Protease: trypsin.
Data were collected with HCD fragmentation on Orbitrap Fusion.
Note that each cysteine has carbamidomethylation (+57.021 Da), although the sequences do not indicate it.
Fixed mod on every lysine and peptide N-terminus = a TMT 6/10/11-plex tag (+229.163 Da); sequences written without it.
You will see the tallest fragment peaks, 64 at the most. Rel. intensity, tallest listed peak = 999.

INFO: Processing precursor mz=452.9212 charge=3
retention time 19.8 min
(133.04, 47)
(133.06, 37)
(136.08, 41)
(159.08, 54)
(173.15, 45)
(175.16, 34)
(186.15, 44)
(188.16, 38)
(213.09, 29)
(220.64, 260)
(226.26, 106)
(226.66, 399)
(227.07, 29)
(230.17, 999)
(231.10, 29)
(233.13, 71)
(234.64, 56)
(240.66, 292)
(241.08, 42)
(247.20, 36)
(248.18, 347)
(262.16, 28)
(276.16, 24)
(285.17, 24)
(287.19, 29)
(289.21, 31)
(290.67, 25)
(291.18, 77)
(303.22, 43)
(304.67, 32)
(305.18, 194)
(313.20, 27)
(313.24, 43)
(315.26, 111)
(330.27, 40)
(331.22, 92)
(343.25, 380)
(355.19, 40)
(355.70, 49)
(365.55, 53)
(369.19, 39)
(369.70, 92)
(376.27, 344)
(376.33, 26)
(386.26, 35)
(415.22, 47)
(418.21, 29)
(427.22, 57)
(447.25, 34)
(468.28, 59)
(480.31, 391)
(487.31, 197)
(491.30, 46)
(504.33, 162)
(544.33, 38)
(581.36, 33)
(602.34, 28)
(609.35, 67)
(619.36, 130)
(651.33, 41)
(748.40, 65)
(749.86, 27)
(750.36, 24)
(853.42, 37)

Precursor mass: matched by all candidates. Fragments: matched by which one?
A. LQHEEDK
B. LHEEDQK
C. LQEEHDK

Answer: B, LHEEDQK. b and y ion matches: 3 for A, 12 for B and 3 for C.

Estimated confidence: 99%
Assignments:
230.17  cleaved tag
240.66  b2²⁺
305.18  b3²⁺
315.26  a1
343.25  b1
369.70  b4²⁺
376.27  y1
418.21  b5-H2O²⁺
427.22  b5²⁺
447.25  parent-NH3³⁺
480.31  b2
487.31  y2-NH3
504.33  y2
581.36  a3
602.34  y3-NH3
609.35  b3
619.36  y3
748.40  y4
853.42  b5